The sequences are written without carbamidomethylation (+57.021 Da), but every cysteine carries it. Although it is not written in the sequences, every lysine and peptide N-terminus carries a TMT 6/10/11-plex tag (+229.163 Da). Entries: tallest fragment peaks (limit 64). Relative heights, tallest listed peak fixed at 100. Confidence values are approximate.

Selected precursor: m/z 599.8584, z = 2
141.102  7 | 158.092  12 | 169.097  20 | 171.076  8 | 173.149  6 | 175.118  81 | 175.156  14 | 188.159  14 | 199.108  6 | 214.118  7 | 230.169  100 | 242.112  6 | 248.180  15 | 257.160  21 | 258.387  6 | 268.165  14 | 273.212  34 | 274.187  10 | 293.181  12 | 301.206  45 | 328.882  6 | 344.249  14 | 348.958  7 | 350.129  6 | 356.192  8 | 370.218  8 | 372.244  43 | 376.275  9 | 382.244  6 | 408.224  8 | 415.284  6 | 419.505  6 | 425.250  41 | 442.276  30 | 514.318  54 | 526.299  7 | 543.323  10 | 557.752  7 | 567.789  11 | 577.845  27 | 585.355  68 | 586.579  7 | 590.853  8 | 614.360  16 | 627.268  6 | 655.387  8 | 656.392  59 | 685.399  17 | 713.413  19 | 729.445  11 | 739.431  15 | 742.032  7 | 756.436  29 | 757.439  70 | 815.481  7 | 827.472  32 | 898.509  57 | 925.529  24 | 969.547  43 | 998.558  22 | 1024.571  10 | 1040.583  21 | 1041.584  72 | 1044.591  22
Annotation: 230.17 is whole tag | 175.12 is y1 | 757.44 is b7 | 585.36 is b5 | 656.39 is b6 | 898.51 is y10 | 514.32 is b4 | 301.21 is b1 | 372.24 is b2 | 425.25 is y4-NH3 | 273.21 is a1 | 827.47 is y9 | 442.28 is y4 | 756.44 is y8 | 925.53 is b9 | 257.16 is y2-NH3 | 169.10 is int(PA) | 685.40 is y7 | 614.36 is y6 | 739.43 is b7-H2O | 268.17 is int(PAV) | 344.25 is a2 | 158.09 is y1-NH3 | 729.45 is a7 | 543.32 is y5 | 274.19 is y2 | 590.85 is precursor-H2O++ | 141.10 is int(PA-CO) | 526.30 is y5-NH3 | 214.12 is int(AAA) | 415.28 is a3 | 199.11 is int(TP)
Putative peptide: AAAAAATPAVR (near certain)
Mods: only the fixed ones; Calculated monoisotopic mass: 1197.7033 Da; Precursor mass error: -0.8 ppm; Share of listed intensity explained: 69%; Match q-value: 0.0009; Organism: Mus musculus; Neutral mass: 1197.702 Da; Order not fixed by the main ion series: P8-A9

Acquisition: Organism(s): Mus musculus. Organ cryosections UV-crosslinked (254 nm) or not, lysed, poly(A) RNPs captured on LNA2.T beads and RNase-eluted; SP3 digestion, TMT10plex labelling, high-pH fractionation; nano-LC C18 on Orbitrap Fusion Lumos, positive DDA. Conditions of this sample: strain: C57BL/6J; genotype: wild type. Proteins were proteolysed with trypsin. Spectra were acquired on Orbitrap Fusion Lumos.